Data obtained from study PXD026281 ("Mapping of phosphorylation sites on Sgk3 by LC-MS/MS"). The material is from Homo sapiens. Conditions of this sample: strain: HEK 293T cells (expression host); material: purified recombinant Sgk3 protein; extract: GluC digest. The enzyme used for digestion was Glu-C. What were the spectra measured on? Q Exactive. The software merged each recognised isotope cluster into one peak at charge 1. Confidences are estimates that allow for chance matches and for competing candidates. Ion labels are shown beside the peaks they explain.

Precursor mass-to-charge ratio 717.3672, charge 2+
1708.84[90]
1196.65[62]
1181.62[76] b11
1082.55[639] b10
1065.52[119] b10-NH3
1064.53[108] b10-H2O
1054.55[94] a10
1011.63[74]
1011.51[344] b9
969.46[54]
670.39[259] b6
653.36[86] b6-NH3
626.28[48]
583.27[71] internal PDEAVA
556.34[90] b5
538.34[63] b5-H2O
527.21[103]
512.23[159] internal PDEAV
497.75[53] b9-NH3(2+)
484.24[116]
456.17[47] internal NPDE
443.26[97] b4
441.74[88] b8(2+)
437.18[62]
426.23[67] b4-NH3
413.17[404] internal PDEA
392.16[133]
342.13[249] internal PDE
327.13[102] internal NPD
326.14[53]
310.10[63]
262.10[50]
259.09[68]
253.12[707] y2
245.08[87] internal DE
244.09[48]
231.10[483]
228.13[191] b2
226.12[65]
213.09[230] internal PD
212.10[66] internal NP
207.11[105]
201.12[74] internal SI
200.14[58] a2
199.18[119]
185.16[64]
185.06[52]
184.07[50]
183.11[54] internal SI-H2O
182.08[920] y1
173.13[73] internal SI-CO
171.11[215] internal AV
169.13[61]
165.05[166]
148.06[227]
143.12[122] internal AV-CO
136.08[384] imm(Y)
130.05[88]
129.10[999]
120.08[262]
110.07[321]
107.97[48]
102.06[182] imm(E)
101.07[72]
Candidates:
1. LNKSINPDEAVAY (very high, 99%)
Modified residues: none | Monoisotopic mass: 1432.7198 Da | Mass error: +0.0 ppm | Explained intensity: 61% | Cleavages seen: 9 of 12